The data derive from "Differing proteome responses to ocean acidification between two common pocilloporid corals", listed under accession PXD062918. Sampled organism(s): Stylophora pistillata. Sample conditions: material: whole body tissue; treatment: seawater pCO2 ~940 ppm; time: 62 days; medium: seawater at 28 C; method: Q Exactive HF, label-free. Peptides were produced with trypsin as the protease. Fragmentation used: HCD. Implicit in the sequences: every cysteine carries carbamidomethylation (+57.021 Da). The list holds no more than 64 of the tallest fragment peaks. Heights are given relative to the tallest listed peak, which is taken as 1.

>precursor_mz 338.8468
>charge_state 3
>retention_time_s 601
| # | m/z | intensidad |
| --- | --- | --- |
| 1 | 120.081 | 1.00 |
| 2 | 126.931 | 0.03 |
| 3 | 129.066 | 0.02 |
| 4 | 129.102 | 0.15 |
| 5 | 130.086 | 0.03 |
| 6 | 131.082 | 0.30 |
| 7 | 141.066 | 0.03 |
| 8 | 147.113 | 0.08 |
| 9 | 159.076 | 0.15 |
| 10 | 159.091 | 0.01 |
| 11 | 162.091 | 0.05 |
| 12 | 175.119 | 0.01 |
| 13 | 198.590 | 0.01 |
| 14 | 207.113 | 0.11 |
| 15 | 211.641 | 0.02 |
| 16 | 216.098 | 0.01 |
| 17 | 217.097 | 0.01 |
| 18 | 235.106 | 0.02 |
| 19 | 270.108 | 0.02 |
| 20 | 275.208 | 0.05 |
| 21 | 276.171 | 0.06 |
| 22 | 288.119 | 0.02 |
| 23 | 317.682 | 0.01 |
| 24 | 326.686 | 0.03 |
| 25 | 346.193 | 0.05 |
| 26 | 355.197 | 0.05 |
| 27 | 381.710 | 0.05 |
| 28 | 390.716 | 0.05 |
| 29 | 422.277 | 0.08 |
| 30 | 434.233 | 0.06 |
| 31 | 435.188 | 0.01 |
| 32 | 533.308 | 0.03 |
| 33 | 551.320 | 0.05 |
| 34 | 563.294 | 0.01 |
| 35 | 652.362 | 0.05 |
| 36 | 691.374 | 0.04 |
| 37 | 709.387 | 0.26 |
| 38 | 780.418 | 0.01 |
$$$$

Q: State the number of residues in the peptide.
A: 9 residues.

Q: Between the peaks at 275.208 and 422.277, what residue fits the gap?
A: Here the gap is 147.069, a match for phenylalanine (F) with its residue mass of 147.068.

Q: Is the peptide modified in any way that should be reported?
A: No modifications to list.

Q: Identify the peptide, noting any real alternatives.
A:
1. FSAGTEFKK - confident

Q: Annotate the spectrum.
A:
ion	m/z
y1	147.11
y2	275.21
y3	422.28
y3(2+)	211.64
y4	551.32
y5	652.36
y5(2+)	326.69
y6	709.39
y6(2+)	355.20
y7	780.42
y7(2+)	390.72
y8(2+)	434.23
b2	235.11
y1-18	129.10
y1-17	130.09
y4-18	533.31
y5-18(2+)	317.68
y6-18	691.37
y6-18(2+)	346.19
y7-18(2+)	381.71
b2-18	217.10
a2	207.11
int. AG	129.07
int. SA-28	131.08
int. SA-18	141.07
int. SA	159.08
int. SAG	216.10
int. GTE-18	270.11
int. FK	276.17
int. GTE	288.12
int. GTEF	435.19
Imm-F	120.08

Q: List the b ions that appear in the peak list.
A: b2.

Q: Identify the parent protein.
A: Plastin-3 (PLS3, A0A2B4SPX6), residues 886 to 894.

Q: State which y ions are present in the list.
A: y1, y2, y3, y4, y5, y6, y7 and y8.

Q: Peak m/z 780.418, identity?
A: That's y7 at m/z 780.418, in other words the last 7 residues (AGTEFKK), charge 1+.